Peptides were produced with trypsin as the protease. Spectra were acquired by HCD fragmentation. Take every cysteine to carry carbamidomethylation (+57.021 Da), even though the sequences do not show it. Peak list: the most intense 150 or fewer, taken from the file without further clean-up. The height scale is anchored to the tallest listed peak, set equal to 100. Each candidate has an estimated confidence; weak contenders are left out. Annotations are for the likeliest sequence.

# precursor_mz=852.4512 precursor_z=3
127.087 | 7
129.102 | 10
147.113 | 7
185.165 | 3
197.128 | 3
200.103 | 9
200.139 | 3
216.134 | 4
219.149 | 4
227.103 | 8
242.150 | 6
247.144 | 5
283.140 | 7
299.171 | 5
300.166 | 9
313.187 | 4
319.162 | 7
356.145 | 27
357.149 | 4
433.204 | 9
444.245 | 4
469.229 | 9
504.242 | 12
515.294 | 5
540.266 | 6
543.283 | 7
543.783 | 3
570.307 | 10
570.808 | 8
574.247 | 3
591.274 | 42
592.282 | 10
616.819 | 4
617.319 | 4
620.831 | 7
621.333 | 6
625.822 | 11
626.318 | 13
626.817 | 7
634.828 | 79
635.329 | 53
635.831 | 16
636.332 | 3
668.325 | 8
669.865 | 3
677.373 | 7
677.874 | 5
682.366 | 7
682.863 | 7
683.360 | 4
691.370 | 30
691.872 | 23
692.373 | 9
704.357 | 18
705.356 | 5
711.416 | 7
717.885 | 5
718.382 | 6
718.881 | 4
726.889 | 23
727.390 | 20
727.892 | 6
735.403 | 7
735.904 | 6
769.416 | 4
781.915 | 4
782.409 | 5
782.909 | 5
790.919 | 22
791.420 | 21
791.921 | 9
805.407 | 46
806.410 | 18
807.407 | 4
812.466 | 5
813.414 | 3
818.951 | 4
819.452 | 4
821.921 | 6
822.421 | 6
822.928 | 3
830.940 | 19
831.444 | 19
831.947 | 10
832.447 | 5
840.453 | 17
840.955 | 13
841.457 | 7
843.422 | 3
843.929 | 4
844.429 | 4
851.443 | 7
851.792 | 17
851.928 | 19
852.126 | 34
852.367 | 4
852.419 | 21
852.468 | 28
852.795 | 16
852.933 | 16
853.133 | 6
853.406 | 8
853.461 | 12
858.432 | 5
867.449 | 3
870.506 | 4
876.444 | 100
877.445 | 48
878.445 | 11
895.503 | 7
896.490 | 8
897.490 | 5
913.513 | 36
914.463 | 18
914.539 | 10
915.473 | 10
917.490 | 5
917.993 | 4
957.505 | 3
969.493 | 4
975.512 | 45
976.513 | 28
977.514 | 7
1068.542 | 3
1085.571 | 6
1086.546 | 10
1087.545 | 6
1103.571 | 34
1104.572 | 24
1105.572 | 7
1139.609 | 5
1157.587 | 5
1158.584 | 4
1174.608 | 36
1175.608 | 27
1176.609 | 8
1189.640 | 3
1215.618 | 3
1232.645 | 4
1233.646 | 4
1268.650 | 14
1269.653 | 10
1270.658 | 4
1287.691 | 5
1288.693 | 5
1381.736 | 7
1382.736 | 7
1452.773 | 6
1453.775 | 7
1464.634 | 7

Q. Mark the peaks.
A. 147.113 y1, 319.162 y3, 433.204 y4, 504.242 y5, 591.274 y6, 704.357 y7, 805.407 y8, 876.444 y9, 975.512 y10, 1103.571 y11, 1174.608 y12, 1287.691 y13, 821.921 y16(2+), 300.166 b2, 515.294 b4, 711.416 b6, 812.466 b7, 913.513 b8, 1139.609 b10, 570.307 b10(2+), 1268.650 b11, 634.828 b11(2+), 1381.736 b12, 691.370 b12(2+), 1452.773 b13, 726.889 b13(2+), 790.919 b14(2+), 840.453 b15(2+), 129.102 y1-H2O, 574.247 y6-NH3, 858.432 y9-H2O, 957.505 y10-H2O, 1086.546 y11-NH3, 543.283 y11-H2O(2+), 1157.587 y12-NH3, 283.140 b2-NH3, 895.503 b8-H2O, 896.490 b8-NH3, 625.822 b11-H2O(2+), 626.318 b11-NH3(2+), 682.366 b12-H2O(2+), 717.885 b13-H2O(2+), 718.382 b13-NH3(2+), 781.915 b14-H2O(2+), 782.409 b14-NH3(2+), 917.490 b17-H2O(2+), 197.128 int(PV), 200.103 int(AQ), 216.134 int(SK), 227.103 int(PE), 299.171 int(AQV), 313.187 int(SKP), 356.145 int(PEE), 469.229 int(PEEI), 540.266 int(PEEIA), 668.325 int(PEEIAQ), 357.149 int(PEE)+i, 543.783 y11-H2O(2+)+i, 570.808 b10(2+)+i, 592.282 y6+i, 626.817 b11-NH3(2+)+i, 635.329 b11(2+)+i, 635.831 b11(2+)+2i, 636.332 b11(2+)+3i, 682.863 b12-H2O(2+)+i, 683.360 b12-H2O(2+)+2i, 691.872 b12(2+)+i, 692.373 b12(2+)+2i, 705.356 y7+i, 718.881 b13-NH3(2+)+i, 727.390 b13(2+)+i, 727.892 b13(2+)+2i, 782.909 b14-NH3(2+)+i, 791.420 b14(2+)+i, 791.921 b14(2+)+2i, 806.410 y8+i, 807.407 y8+2i, 822.421 y16(2+)+i, 822.928 y16(2+)+2i, 840.955 b15(2+)+i, 841.457 b15(2+)+2i, 877.445 y9+i, 878.445 y9+2i, 897.490 b8-NH3+i, 917.993 b17-H2O(2+)+i, 976.513 y10+i, 977.514 y10+2i, 1087.545 y11-NH3+i, 1104.572 y11+i, 1105.572 y11+2i, 1158.584 y12-NH3+i, 1175.608 y12+i, 1176.609 y12+2i, 1269.653 b11+i, 1270.658 b11+2i, 1288.693 y13+i, 1382.736 b12+i, 1453.775 b13+i

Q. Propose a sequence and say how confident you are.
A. [+43.0058]-KQSKPVTTPEEIAQVATISANGDK, high, 99%

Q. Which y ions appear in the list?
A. y1, y3, y4, y5, y6, y7, y8, y9, y10, y11, y12, y13 and y16.